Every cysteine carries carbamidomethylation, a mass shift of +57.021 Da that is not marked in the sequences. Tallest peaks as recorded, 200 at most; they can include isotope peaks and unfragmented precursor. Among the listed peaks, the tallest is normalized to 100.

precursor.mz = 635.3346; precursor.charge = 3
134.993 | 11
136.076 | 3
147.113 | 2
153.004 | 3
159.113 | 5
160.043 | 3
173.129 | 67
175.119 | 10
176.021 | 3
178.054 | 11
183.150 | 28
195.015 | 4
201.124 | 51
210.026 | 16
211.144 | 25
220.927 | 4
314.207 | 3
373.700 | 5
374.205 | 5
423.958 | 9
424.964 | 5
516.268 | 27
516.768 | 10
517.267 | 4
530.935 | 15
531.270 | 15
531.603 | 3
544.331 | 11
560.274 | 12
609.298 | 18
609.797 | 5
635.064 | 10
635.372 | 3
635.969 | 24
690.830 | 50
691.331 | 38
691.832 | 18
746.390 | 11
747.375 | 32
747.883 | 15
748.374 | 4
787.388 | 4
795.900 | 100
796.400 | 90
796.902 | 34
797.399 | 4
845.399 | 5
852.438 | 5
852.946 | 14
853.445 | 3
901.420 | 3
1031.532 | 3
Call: SLLPLYADIGDSDNVRR [99%]
Calculated mass: 1902.9799 Da
Error: +1.1 ppm
Explained intensity: 84%
Backbone bonds with an ion: 9 of 16
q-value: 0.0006
Measured neutral mass: 1902.982 Da
Order taken from the database: S1-L2, A7-D8, I9-D11, S12-D13, N14-R16
Interpreted peaks: 136.076 = immonium Y | 173.129 = a2+ | 175.119 = y1+ | 183.150 = internal LP-CO | 201.124 = b2+ | 211.144 = internal LP | 314.207 = b3+ | 373.700 = y6++ | 374.205 = internal PLY | 516.268 = y9++ | 516.768 = y9++ 13C | 517.267 = y9++ 13C2 | 530.935 = y14+++ | 531.270 = y14+++ 13C | 531.603 = y14+++ 13C2 | 544.331 = y4+ | 560.274 = internal PLYAD | 609.298 = y11++ | 609.797 = y11++ 13C | 690.830 = y12++ | 691.331 = y12++ 13C | 691.832 = y12++ 13C2 | 746.390 = y6+ | 747.375 = y13++ | 747.883 = y13++ 13C | 787.388 = y14-NH3++ | 795.900 = y14++ | 796.400 = y14++ 13C | 796.902 = y14++ 13C2 | 797.399 = y14++ 13C3 | 852.438 = y15++ | 901.420 = y8-NH3+ | 1031.532 = y9+

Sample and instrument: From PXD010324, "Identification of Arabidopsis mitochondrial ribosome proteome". Biological source: Arabidopsis thaliana. Conditions of this sample: material: purified mitochondria from flowers; dose: 100 mM KCl. Enzyme used for proteolysis: trypsin. These spectra were measured on Q Exactive.